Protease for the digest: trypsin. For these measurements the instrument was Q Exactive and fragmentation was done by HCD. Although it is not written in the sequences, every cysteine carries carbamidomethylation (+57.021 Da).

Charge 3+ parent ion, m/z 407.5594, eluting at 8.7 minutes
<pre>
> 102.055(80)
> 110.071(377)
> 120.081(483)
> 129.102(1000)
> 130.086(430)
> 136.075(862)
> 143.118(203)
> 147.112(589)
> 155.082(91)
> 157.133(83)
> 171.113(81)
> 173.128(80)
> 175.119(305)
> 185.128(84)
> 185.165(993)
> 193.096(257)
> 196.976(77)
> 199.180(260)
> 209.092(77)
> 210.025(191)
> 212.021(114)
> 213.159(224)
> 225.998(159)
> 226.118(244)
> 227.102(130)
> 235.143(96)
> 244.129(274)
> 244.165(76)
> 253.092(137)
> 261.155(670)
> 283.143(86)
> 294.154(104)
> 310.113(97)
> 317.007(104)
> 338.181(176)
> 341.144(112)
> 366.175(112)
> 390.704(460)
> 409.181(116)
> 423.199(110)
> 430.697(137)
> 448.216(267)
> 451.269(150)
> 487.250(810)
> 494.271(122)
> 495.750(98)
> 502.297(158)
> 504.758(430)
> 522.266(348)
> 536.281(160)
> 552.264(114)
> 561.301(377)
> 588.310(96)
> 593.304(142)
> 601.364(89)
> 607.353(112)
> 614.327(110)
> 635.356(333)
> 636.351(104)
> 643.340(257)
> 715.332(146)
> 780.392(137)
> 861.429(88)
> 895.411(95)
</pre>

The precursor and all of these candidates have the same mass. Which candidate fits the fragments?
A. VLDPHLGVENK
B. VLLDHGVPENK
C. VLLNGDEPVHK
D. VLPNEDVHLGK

Result: B, VLLDHGVPENK.

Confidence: secure, 99%
Peak identities: 129.102 (y1-H2O+); 185.165 (a2+); 487.250 (y4+); 261.155 (y2+); 147.112 (y1+); 390.704 (y7++); 504.758 (y9++); 130.086 (y1-NH3+); 110.071 (imm H); 561.301 (y10++); 635.356 (b6+); 244.129 (y4++); 448.216 (y8++); 643.340 (y6+); 213.159 (b2+); 253.092 (int DH); 780.392 (y7+); 227.102 (int PE); 409.181 (int DHGV); 607.353 (a6+); 366.175 (int LDH); 341.144 (int PEN); 423.199 (int LDHG); 294.154 (int HGV); 495.750 (y9-H2O++); 310.113 (int DHG); 102.055 (imm E); 209.092 (int PE-H2O)